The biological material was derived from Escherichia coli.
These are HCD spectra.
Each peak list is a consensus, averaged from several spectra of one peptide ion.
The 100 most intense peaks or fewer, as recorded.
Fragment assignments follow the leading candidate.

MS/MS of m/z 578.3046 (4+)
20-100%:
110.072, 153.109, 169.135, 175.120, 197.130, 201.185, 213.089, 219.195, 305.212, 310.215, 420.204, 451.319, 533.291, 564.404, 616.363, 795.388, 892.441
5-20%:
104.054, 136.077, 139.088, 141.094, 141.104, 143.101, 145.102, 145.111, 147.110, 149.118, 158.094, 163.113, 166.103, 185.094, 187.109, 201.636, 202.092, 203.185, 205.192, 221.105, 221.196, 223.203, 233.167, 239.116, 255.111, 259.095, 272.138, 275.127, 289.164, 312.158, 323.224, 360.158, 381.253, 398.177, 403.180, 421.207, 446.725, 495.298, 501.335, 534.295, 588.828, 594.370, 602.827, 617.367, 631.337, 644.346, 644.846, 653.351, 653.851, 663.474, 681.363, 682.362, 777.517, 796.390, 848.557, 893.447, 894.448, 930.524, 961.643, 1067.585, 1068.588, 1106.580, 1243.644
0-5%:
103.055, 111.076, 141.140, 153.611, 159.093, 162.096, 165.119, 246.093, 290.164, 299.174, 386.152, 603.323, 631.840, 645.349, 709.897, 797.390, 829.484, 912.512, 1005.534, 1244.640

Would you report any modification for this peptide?
Yes. Modification entry: an iTRAQ 8-plex tag on the N-terminus.

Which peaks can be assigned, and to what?
175.120 = y1 +R, 289.164 = y2 +N, 420.204 = y3 +M, 533.291 = y4 +I, 795.388 = y6 +DF, 892.441 = y7 +P, 446.725 = y7^2, 1005.534 = y8 +L, 1106.580 = y9 +T, 1243.644 = y10 +H, 501.335 = b2 +[iTRAQ8plex]-PV, 616.363 = b3 +D, 829.484 = b5 +VN, 930.524 = b6 +T, 1067.585 = b7 +H, 602.827 = b8^2 +H, 653.351 = b9^2 +T, 709.897 = b10^2 +L, 158.094 = y1-NH3, 272.138 = y2-NH3, 403.180 = y3-NH3, 202.092 = y3-NH3^2, 912.512 = b6-H2O, 644.346 = b9-H2O^2, 360.158 = internal PDF, 104.054 = imm. M, 110.072 = imm. H, 305.212 = cleaved tag, 111.076 = imm. H+i, 290.164 = y2+i, 421.207 = y3+i, 534.295 = y4+i, 603.323 = b8^2+i, 617.367 = b3+i, 644.846 = b9-H2O^2+i, 645.349 = b9-H2O^2+2i, 653.851 = b9^2+i, 796.390 = y6+i, 797.390 = y6+2i, 893.447 = y7+i, 894.448 = y7+2i, 1068.588 = b7+i, 1244.640 = y10+i

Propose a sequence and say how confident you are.
[iTRAQ8plex]-PVDVNTHHTLPDFIMNR
ID confidence: 99%
Lower-ranked matches: -